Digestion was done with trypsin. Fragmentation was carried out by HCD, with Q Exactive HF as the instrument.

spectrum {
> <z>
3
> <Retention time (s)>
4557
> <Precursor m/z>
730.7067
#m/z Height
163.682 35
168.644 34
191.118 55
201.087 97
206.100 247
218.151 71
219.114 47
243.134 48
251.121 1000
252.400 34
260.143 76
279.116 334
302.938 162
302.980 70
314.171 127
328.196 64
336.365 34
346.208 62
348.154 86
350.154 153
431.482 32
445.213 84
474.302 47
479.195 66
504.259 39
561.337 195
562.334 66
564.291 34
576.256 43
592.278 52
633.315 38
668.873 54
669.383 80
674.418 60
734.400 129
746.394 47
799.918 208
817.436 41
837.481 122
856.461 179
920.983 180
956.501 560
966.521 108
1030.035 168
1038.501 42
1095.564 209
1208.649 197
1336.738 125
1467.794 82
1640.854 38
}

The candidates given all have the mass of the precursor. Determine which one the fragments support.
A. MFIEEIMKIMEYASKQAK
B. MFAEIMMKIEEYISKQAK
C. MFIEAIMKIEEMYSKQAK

B
Matched b and y ions per candidate: 7 for A, 22 for B and 9 for C.

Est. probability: 99%
Explained peaks: 191.118 -> int(FA-CO) | 201.087 -> int(AE) | 218.151 -> y2 | 219.114 -> int(FA) | 243.134 -> int(EI) | 251.121 -> a2 | 260.143 -> int(MK) | 279.116 -> b2 | 314.171 -> int(AEI) | 328.196 -> y3-H2O | 346.208 -> y3 | 348.154 -> int(FAE) | 350.154 -> b3 | 445.213 -> int(AEIM) | 474.302 -> y4 | 479.195 -> b4 | 561.337 -> y5 | 592.278 -> b5 | 668.873 -> y11++ | 674.418 -> y6 | 734.400 -> y12++ | 799.918 -> y13++ | 837.481 -> y7 | 856.461 -> y14++ | 920.983 -> y15++ | 956.501 -> y16++ | 966.521 -> y8 | 1030.035 -> y17++ | 1095.564 -> y9 | 1208.649 -> y10 | 1336.738 -> y11 | 1467.794 -> y12